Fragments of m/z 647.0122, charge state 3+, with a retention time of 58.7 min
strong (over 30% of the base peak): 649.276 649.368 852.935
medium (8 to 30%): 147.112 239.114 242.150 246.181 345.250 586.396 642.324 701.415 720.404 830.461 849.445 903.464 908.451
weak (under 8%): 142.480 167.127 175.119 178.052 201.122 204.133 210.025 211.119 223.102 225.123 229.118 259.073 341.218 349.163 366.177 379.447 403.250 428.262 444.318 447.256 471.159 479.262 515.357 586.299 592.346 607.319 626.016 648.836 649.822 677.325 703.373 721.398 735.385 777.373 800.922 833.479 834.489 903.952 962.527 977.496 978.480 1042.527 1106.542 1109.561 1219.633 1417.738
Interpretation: LQVEHLIEM[+15.9949]EDAAVVVK - confident, 99%
Calculated monoisotopic mass: 1938.0132 Da
Precursor mass error: +0.8 ppm
Intensity explained: 33%
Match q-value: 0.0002
Protein match: Sll1106 protein (sll1106, P74720)
Position in protein: 25-41
Species: Synechocystis sp.
Precursor neutral mass: 1938.015 Da
Order not shown by the fragments: L1-Q2
Ion assignments: {"y1": 147.112, "b2-NH3": 225.123, "b2": 242.150, "y2": 246.181, "b3": 341.218, "y3": 345.250, "internal VEH": 366.177, "y4": 444.318, "internal VEHL": 479.262, "y5": 515.357, "y6": 586.396, "b5": 607.319, "b11^2+": 677.325, "y7": 701.415, "b6-NH3": 703.373, "b6": 720.404, "y13^2+": 735.385, "y8": 830.461, "b7": 833.479, "y15^2+": 849.445, "b8": 962.527, "y9": 977.496, "y10": 1106.542, "b9": 1109.561, "y11": 1219.633}

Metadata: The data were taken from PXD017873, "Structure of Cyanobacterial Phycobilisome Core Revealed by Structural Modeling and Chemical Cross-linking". The sample derives from Synechocystis sp. PCC 6803 substr. GT-S. Protease: trypsin. The experiment used Q Exactive HF as its mass spectrometer.